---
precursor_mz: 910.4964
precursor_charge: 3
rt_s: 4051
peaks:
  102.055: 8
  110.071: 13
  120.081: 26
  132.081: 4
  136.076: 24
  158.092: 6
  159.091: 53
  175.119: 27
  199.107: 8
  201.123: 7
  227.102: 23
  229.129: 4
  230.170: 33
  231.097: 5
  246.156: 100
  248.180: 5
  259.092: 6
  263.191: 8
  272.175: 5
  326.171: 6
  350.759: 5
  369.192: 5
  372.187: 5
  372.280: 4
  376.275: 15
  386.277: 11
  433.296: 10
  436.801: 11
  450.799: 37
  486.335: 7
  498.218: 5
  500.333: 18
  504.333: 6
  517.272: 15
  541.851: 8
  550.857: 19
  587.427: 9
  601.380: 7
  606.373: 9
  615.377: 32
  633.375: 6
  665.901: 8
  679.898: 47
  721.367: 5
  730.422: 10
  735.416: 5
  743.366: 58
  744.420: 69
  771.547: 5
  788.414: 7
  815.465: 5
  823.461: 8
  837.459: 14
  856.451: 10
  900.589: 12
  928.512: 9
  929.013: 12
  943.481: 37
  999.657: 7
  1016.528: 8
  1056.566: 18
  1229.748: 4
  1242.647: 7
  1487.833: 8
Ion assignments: y2 (246.16), b9^2+ (744.42), y7 (743.37), immonium W (159.09), b8^2+ (679.90), b4^2+ (450.80), y9 (943.48), whole tag (230.17), b7^2+ (615.38), y1 (175.12), int PE (227.10), b6^2+ (550.86), y10 (1056.57), b5^2+ (500.33), y5 (517.27), b10^2+ (837.46), b4 (900.59), b12-17^2+ (929.01), b3^2+ (386.28), y8 (856.45), b12-18^2+ (928.51), b7-18^2+ (606.37), b1 (587.43), int PE-28 (199.11), immonium E (102.06), b9 (1487.83), b6-18^2+ (541.85), b5 (999.66), y11 (1242.65), int VT (201.12), y1-17 (158.09), int PEV (326.17), int EE (259.09), b9-18^2+ (735.42), int TE (231.10), y7^2+ (372.19), b3 (771.55), b2^2+ (350.76), int PEVGD (498.22), b7 (1229.75), y2-17 (229.13)
Sequences that fit: {"[TMT6plex]-K[TMT6plex]LAEVTEEEWLSIPEVGDAR": "confident"}
PTMs: a TMT 6/10/11-plex tag on the N-terminus and a TMT 6/10/11-plex tag on K1 | Cleavages seen: 16 of 19 | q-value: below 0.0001 | From protein: Pre-mRNA-processing factor 6 (Prpf6, Q91YR7) | Species: Mus musculus

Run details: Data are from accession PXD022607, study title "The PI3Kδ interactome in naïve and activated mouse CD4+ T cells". The sample was sourced from Mus musculus. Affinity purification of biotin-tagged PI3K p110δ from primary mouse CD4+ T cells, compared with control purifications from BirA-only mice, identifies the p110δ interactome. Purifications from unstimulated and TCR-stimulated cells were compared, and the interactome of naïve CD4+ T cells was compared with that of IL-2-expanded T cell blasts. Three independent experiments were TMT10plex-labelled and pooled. Sample conditions: material: CD4+ T cell blasts; extract: streptavidin affinity purification; mixed: p110δ-AviTag vs control pull-down, unstimulated vs TCR-stimulated. Digest: trypsin. Acquired on Q Exactive Plus with HCD.